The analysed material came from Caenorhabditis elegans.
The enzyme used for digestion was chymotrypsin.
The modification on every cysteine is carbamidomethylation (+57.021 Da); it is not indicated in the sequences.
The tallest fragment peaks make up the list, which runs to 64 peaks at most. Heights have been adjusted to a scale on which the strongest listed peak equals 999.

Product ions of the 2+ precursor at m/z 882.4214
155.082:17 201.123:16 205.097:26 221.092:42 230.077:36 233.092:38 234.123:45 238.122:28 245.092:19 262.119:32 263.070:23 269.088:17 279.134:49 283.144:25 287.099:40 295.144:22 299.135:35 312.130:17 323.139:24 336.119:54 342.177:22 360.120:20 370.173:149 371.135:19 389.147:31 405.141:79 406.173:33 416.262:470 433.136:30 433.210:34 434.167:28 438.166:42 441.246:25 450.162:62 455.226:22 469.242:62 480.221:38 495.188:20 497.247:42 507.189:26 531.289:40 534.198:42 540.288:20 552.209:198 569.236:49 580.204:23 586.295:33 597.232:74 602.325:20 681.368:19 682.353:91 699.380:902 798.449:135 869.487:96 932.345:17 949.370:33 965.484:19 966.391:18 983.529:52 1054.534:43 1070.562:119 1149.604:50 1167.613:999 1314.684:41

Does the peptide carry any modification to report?
No modifications to list.

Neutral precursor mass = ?
1762.828 Da, the result of (m/z minus 1.00728) times 2.

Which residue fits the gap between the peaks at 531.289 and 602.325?
For a gap of 71.036, the match is alanine (A), with residue mass 71.037.

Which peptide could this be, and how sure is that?
1. YGDNFPSNAVPADGRAL: near certain

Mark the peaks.
1167.613 [y12]; 699.380 [y7]; 416.262 [y4]; 370.173 [int PSNA]; 798.449 [y8]; 1070.562 [y11]; 869.487 [y9]; 682.353 [y7-NH3]; 597.232 [b5]; 450.162 [b4]; 469.242 [int PSNAV]; 336.119 [b3]; 983.529 [y10]; 1149.604 [y12-H2O]; 569.236 [a5]; 234.123 [int NF-CO]; 497.247 [int PADGR]; 221.092 [b2]; 1314.684 [y13]; 287.099 [int GDN]; 531.289 [y5]; 230.077 [int DN]; 299.135 [int PSN]; 949.370 [b9-NH3]; 262.119 [int NF]; 433.136 [b4-NH3]; 434.167 [int GDNF]; 580.204 [b5-NH3]; 602.325 [y6]; 681.368 [y7-H2O]; 966.391 [b9]

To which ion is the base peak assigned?
m/z 1167.613 is y12: the last 12 residues (PSNAVPADGRAL), charge 1+.

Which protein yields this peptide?
Nematode Specific Peptide family (nsph-2, Q94401), residues 184 to 200.